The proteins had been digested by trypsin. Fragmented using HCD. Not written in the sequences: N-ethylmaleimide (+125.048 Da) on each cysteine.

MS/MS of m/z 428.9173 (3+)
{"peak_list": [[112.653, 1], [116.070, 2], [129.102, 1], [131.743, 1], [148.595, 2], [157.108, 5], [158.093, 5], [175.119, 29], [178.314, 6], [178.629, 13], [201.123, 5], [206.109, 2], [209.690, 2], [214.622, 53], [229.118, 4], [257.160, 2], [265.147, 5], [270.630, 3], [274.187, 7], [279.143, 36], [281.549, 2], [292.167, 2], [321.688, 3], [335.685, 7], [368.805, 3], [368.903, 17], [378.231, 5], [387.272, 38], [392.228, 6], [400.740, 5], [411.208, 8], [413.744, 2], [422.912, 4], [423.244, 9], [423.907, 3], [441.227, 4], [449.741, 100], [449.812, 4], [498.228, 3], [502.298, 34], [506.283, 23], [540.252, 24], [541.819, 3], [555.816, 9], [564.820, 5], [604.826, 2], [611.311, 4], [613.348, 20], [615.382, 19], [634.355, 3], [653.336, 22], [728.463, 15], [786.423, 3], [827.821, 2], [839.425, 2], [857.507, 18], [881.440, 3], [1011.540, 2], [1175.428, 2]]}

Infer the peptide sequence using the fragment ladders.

The precursor ion at m/z 428.9173 carries charge 3+, so its neutral mass is 1283.730 Da.

y series (read from the C-terminus; start 19.018, water plus a proton):
y1 175.119: +156.101 = R
y2 274.187: +99.068 = V
y3 387.272: +113.085 = L/I
y4 502.298: +115.026 = D
y5 615.382: +113.084 = L/I
y6 728.463: +113.081 = L/I
y7 857.507: +129.044 = E
Last y ion to MH+: 427.23 = a gap of unknown composition

Result: <427.23>ELLDLVR, incomplete where a mass is shown. I and L are not distinguished.

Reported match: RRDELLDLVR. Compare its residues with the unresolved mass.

The gap of 427.23 is RRD, calculated 427.229.
The peptide's calculated mass is 1283.731 Da.

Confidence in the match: secure, 99%
Ion assignments:
y1: 175.12
y2: 274.19
y3: 387.27
y4: 502.30
y5: 615.38
y6: 728.46
y7: 857.51
y9²⁺: 564.82
b2²⁺: 157.11
b3²⁺: 214.62
b4²⁺: 279.14
b5²⁺: 335.69
b6²⁺: 392.23
b7²⁺: 449.74
b8²⁺: 506.28
b9²⁺: 555.82
y1-NH3: 158.09
y2-NH3: 257.16
b2-NH3²⁺: 148.60
b3-NH3: 411.21
b3-NH3²⁺: 206.11
b4-NH3: 540.25
b4-NH3²⁺: 270.63
b5-NH3: 653.34
b7-NH3: 881.44
b7-NH3²⁺: 441.23
p-H2O³⁺: 422.91
p-NH3³⁺: 423.24
int LD-CO: 201.12
int LD: 229.12